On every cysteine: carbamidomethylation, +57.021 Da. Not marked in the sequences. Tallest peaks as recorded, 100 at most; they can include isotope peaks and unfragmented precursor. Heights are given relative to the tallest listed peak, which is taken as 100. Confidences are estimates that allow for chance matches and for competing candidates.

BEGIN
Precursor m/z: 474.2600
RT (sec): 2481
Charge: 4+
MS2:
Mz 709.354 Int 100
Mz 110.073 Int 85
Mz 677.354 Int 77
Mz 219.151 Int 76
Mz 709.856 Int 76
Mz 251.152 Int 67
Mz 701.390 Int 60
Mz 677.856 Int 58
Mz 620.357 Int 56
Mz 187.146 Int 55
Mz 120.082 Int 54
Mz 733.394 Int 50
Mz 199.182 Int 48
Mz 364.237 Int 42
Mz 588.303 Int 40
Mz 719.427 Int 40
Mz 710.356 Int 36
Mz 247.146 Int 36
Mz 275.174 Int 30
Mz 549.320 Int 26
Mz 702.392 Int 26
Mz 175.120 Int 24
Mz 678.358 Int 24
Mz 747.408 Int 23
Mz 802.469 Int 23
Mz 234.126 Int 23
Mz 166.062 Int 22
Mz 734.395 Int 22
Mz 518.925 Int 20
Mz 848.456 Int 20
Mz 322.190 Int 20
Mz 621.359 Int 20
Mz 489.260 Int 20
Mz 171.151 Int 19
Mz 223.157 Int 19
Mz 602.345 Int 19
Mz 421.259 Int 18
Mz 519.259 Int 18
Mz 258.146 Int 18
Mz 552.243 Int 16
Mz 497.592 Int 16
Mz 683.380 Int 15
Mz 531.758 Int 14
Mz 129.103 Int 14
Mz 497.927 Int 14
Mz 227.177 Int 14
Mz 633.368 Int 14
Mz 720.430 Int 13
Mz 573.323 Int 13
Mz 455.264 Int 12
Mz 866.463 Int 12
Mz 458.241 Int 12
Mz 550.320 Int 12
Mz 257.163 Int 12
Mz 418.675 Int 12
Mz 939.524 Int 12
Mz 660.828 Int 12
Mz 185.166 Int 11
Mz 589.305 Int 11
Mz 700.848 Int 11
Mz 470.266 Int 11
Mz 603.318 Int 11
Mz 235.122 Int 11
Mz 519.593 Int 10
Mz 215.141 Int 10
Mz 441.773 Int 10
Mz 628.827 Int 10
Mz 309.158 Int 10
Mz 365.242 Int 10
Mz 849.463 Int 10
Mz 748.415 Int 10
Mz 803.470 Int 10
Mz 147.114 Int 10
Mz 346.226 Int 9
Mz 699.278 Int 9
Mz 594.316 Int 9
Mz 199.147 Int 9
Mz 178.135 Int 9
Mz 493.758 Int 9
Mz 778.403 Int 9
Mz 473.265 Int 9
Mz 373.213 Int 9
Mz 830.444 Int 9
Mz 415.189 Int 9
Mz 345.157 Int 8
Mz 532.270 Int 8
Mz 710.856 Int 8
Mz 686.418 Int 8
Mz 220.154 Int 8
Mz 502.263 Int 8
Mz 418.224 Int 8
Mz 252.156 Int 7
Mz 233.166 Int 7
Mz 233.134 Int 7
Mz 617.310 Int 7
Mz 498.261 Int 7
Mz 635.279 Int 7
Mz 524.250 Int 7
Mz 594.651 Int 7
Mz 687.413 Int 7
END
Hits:
1. ILLHPSTEHM[+15.9949]VAQVFR - confident
Mods: oxidation on M10
Elemental formula: C85H136N24O23S
Calculated monoisotopic mass: 1892.9931 Da
Share of listed intensity explained: 53%
Bonds covered: 14 of 15
From protein: Activating molecule in BECN1-regulated autophagy protein 1 (AMBRA1, Q9C0C7)
Neutral mass: 1893.011 Da
Stretches of unproven order: T7-E8
Matched peaks: imm H 110.073, imm F 120.082, y1 175.120, a2 199.182, b2 227.177, y2 322.190, int. LLH 364.237, int. LLH isotope 365.242, int. PSTE 415.189, y3 421.259, y8-CH4SO 2+ 470.266, y8 2+ 502.263, y13 3+ 518.925, y13 3+ isotope 519.259, y13 3+ 2nd isotope 519.593, y4 549.320, y4 isotope 550.320, int. PSTEH 552.243, b10 2+ 588.303, y15 3+ 594.316, y15 3+ isotope 594.651, y10 2+ 617.310, y5 620.357, y5 isotope 621.359, b11-H2O 2+ 628.827, y11 2+ 660.828, y12-CH4SO 2+ 677.354, y12-CH4SO 2+ isotope 677.856, y12-CH4SO 2+ 2nd isotope 678.358, int. PSTEHM[+15.9949] 699.278, y12-NH3 2+ 700.848, y12 2+ 709.354, y12 2+ isotope 709.856, y12 2+ 2nd isotope 710.356, y12 2+ 3rd isotope 710.856, y6 719.427, y6 isotope 720.430, b14-NH3 2+ 778.403, y7-CH4SO 802.469, y7-CH4SO isotope 803.470, y7 866.463, y8-CH4SO 939.524

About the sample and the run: The biological material was derived from Homo sapiens. Cleaved with trypsin. MS2 fragmentation method: HCD.